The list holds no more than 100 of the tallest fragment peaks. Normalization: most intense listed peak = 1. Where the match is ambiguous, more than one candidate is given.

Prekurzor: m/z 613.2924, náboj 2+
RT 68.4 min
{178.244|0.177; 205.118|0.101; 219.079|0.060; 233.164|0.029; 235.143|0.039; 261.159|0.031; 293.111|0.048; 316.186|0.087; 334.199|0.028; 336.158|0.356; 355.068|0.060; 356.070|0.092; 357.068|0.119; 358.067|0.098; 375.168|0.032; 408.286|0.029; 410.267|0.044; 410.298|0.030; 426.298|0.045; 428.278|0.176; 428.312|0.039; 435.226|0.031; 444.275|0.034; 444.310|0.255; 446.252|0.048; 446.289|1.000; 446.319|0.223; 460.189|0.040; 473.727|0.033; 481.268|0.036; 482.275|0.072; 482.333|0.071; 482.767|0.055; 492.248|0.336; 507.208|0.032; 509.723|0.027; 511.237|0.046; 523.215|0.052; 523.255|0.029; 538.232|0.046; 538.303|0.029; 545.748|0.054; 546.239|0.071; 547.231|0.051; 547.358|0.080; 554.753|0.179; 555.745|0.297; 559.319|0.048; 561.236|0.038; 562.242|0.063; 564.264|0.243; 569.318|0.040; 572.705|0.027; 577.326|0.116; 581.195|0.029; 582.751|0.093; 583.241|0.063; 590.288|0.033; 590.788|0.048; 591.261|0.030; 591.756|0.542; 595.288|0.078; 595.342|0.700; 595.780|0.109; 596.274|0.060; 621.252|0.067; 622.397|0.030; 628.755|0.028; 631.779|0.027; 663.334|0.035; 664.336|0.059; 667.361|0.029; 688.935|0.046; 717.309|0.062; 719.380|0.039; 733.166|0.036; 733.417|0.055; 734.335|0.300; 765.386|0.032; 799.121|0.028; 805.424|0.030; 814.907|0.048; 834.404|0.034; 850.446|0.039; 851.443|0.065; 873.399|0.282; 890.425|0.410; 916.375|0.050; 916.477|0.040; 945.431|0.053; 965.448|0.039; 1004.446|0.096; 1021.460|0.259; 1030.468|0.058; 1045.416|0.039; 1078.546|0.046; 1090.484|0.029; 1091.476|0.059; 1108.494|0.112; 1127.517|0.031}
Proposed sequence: YVEDNLGVMSV - 0.99
Mods: none | Mass error: +0.5 ppm | Matched intensity: 27% | Backbone bonds with an ion: 8 of 10 | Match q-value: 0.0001 | Residues the ladder does not order: Y1-E3
Assignments: 205.118 y2, 235.143 a2, 336.158 y3, 375.168 internal GVMS, 435.226 y4, 492.248 y5, 507.208 b4, 621.252 b5, 717.309 b6-17, 719.380 y7, 734.335 b6, 834.404 y8, 873.399 b8-17, 890.425 b8, 945.431 y9-18, 1004.446 b9-17, 1021.460 b9, 1090.484 b10-18, 1091.476 b10-17, 1108.494 b10

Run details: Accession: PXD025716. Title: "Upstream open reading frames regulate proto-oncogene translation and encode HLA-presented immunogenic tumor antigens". This one is from Homo sapiens. Sample details: material: CD34-enriched hematopoietic progenitor cells from mobilized blood; clinical group: benign (no hematological malignancy); extract: HLA class I peptides (W6/32 immunoaffinity); method: nano-LC-MS/MS, Orbitrap Fusion Lumos, CID, positive. A protease was not used on the sample before the peptides were measured. Acquired with CID fragmentation.